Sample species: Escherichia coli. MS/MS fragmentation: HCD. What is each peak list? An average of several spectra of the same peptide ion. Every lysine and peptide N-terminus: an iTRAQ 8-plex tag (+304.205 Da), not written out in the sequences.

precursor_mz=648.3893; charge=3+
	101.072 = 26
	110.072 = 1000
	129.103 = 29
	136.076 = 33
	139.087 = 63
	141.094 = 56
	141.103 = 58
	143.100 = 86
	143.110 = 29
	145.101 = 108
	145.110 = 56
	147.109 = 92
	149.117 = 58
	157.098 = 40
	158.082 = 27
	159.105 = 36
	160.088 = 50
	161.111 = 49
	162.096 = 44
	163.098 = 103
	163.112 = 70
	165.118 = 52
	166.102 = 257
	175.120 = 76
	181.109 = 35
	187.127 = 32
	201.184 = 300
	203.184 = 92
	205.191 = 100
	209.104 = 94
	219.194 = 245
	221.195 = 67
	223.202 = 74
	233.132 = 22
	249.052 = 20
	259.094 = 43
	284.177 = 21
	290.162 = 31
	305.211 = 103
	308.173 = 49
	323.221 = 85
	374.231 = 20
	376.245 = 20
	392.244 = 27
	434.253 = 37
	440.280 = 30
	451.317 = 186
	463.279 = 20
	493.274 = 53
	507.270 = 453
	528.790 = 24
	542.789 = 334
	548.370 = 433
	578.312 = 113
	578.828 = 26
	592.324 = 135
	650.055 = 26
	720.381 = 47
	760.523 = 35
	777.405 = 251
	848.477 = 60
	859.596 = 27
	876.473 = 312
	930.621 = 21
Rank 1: SADAAGVHAVIVPK
Conf.: 0.99
Lower-ranked matches: none
Theoretical neutral mass: 1942.1461 Da
Bonds covered: 11 of 13
Organism: Escherichia coli
Residues the ladder does not order: I11-V12
Peak labels: immonium H at 110.072, int GV-CO at 129.103, int GV at 157.098, int HA-CO at 181.109, int HA at 209.104, intact tag at 305.211, int VHA at 308.173, b1 at 392.244, y1 at 451.317, b2 at 463.279, b8++ at 507.270, b9++ at 542.789, y2 at 548.370, b3 at 578.312, b10++ at 592.324, b5 at 720.381, y4 at 760.523, b6 at 777.405, a7 at 848.477, y5 at 859.596, b7 at 876.473, y6 at 930.621